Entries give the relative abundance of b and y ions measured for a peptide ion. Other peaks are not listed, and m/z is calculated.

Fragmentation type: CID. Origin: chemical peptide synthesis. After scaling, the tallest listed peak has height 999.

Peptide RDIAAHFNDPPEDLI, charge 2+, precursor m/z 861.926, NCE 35
272.135 10 b2
385.219 10 b3
456.257 20 b4
489.255 10 y4
520.749 40 b9²⁺
527.294 60 b5
569.275 30 b10²⁺
586.308 30 y5
598.783 60 y10²⁺
617.802 40 b11²⁺
634.301 30 y11²⁺
664.353 100 b6
669.820 30 y12²⁺
682.323 60 b12²⁺
683.361 869 y6
726.362 20 y13²⁺
739.837 260 b13²⁺
796.379 220 b14²⁺
798.388 100 y7
811.421 60 b7
912.431 20 y8
925.464 50 b8
1040.491 999 b9
1059.499 30 y9
1137.544 10 b10
1196.558 30 y10
1267.595 30 y11
1338.632 10 y12

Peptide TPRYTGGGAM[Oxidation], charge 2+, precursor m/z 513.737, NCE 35
166.053 350 y1
237.090 130 y2
294.112 80 y3
351.133 80 y4
355.209 100 b3
408.155 180 y5
414.687 10 y8²⁺
431.214 110 b9²⁺
463.213 120 y9²⁺
518.272 20 b4
619.320 240 b5
672.266 70 y7
676.341 130 b6
733.363 190 b7
790.384 210 b8
828.367 40 y8
861.421 999 b9

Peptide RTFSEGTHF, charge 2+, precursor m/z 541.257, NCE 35
166.086 30 y1
258.156 30 b2
303.145 170 y2
390.188 10 b7²⁺
404.193 30 y3
405.224 30 b3
412.682 30 y7²⁺
458.717 999 b8²⁺
461.214 190 y4
463.206 90 y8²⁺
492.257 60 b4
590.257 10 y5
621.299 220 b5
677.289 10 y6
678.321 60 b6
779.368 519 b7
824.357 20 y7
916.427 80 b8
925.405 20 y8

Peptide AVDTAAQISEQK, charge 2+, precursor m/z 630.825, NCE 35
275.171 80 y2
286.140 80 b3
387.187 140 b4
402.217 10 y7²⁺
404.214 410 y3
437.735 10 y8²⁺
458.225 280 b5
488.259 20 y9²⁺
491.246 999 y4
529.262 220 b6
545.772 220 y10²⁺
595.307 40 y11²⁺
604.330 360 y5
657.320 190 b7
732.389 360 y6
770.404 739 b8
803.426 879 y7
857.436 539 b9
874.463 250 y8
975.511 160 y9
986.479 100 b10
1090.537 310 y10
1114.537 190 b11

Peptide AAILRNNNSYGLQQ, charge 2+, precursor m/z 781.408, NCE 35
256.166 10 b3
275.135 70 y2
369.250 20 b4
388.219 30 y3
445.241 120 y4
525.351 120 b5
559.291 20 b10²⁺
587.802 50 b11²⁺
597.286 40 y10²⁺
608.304 160 y5
639.394 60 b6
644.344 140 b12²⁺
653.829 120 y11²⁺
695.336 170 y6
708.373 999 b13²⁺
710.371 20 y12²⁺
753.437 170 b7
809.379 50 y7
867.480 150 b8
923.422 30 y8
954.512 240 b9
1037.465 100 y9
1117.575 529 b10
1174.596 110 b11
1193.566 70 y10
1287.680 400 b12
1306.650 20 y11
1415.739 150 b13

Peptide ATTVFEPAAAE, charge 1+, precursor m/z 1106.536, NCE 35
458.225 929 y5
587.267 190 y6
649.319 100 b6
734.336 180 y7
746.372 30 b7
817.409 160 b8
833.404 30 y8
888.446 709 b9
934.452 110 y9
959.483 999 b10

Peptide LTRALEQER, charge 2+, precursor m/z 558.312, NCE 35
175.119 270 y1
215.139 60 b2
304.162 40 y2
337.677 10 y5²⁺
371.240 240 b3
406.735 30 b7²⁺
432.220 739 y3
442.277 180 b4
451.246 140 y7²⁺
471.256 40 b8²⁺
501.770 110 y8²⁺
561.263 30 y4
674.347 300 y5
684.404 899 b6
745.384 789 y6
812.462 260 b7
941.505 999 b8

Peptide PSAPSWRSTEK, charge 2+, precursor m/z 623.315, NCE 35
185.092 30 b2
256.129 120 b3
276.155 30 y2
353.182 20 b4
391.701 10 b7²⁺
403.711 20 y6²⁺
435.217 10 b8²⁺
440.214 10 b5
447.227 20 y7²⁺
464.235 60 y4
485.741 20 b9²⁺
495.754 599 y8²⁺
531.272 959 y9²⁺
550.262 220 b10²⁺
574.788 490 y10²⁺
782.394 70 b7
806.416 100 y6
869.426 20 b8
893.448 110 y7
970.474 80 b9
990.500 999 y8
1061.537 130 y9
1099.517 250 b10
1148.569 100 y10

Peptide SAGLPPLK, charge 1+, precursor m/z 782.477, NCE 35
357.250 80 y3
426.235 20 b5
454.302 999 y4
567.386 20 y5
624.408 80 y6
636.372 70 b7

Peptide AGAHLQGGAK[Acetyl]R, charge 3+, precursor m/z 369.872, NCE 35
129.066 150 b2
169.085 10 b4²⁺
173.116 30 y2²⁺
175.119 150 y1
200.103 20 b3
208.634 120 y3²⁺
225.627 50 b5²⁺
237.145 180 y4²⁺
265.656 270 y5²⁺
289.656 350 b6²⁺
318.167 70 b7²⁺
329.685 60 y6²⁺
337.162 120 b4
345.224 290 y2
346.677 140 b8²⁺
382.196 30 b9²⁺
386.227 50 y7²⁺
416.262 340 y3
450.246 90 b5
454.757 140 y8²⁺
467.249 110 b10²⁺
473.283 230 y4
490.275 669 y9²⁺
518.786 999 y10²⁺
530.305 619 y5
578.305 170 b6
635.326 80 b7
658.363 20 y6
692.347 20 b8

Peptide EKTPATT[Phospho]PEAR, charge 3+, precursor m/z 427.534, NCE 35
129.576 30 b2²⁺
175.119 30 y1
236.629 999 y4²⁺
246.156 130 y2
258.145 20 b2
314.669 30 b6²⁺
327.136 509 y5²⁺
359.193 10 b3
375.199 180 y3
377.660 420 y6²⁺
405.176 60 b7²⁺
413.179 200 y7²⁺
456.245 10 b4
461.705 799 y8²⁺
472.251 869 y4
512.229 639 y9²⁺
518.223 30 b9²⁺
527.282 170 b5
553.742 20 b10²⁺
576.276 30 y10²⁺
628.330 20 b6
653.265 40 y5
754.313 30 y6